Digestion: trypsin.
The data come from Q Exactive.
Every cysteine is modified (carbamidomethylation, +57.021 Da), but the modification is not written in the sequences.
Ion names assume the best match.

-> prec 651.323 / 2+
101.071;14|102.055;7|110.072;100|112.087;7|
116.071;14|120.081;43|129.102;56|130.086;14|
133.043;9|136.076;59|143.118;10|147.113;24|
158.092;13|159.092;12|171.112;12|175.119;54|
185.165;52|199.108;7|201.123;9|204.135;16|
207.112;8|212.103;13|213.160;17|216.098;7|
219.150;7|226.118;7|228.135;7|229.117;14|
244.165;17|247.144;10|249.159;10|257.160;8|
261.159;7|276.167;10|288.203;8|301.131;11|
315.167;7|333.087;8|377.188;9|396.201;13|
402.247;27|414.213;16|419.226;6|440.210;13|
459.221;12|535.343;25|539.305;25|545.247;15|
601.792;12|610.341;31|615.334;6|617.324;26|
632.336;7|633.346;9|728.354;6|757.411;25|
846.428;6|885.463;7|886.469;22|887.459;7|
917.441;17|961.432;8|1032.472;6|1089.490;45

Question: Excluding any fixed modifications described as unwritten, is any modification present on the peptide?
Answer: None.

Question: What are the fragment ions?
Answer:
m/z 110.07: Imm-H
m/z 112.09: Imm-R-NH3
m/z 120.08: Imm-F
m/z 133.04: Imm-C(cam)
m/z 143.12: internal LG-CO
m/z 158.09: y1-NH3
m/z 171.11: internal LG
m/z 175.12: y1
m/z 185.17: a2
m/z 213.16: b2
m/z 228.14: internal GGL
m/z 288.20: y2
m/z 333.09: internal GDC
m/z 402.25: y4
m/z 459.22: y8++
m/z 539.31: y5
m/z 601.79: y11++
m/z 610.34: y6
m/z 757.41: y7
m/z 917.44: y8
m/z 1032.47: y9
m/z 1089.49: y10

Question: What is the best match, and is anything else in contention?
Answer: VLGDCFAHGGLR
ID confidence: high, 99%
Runners-up: -

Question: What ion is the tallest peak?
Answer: You are looking at Imm-H at m/z 110.072, which corresponds to the immonium ion of histidine.

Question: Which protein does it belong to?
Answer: MFS peptide transporter (NCU05079, Q7RWK5), residues 312 to 323.

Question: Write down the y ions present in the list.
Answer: y1, y2, y4, y5, y6, y7, y8, y9, y10 and y11.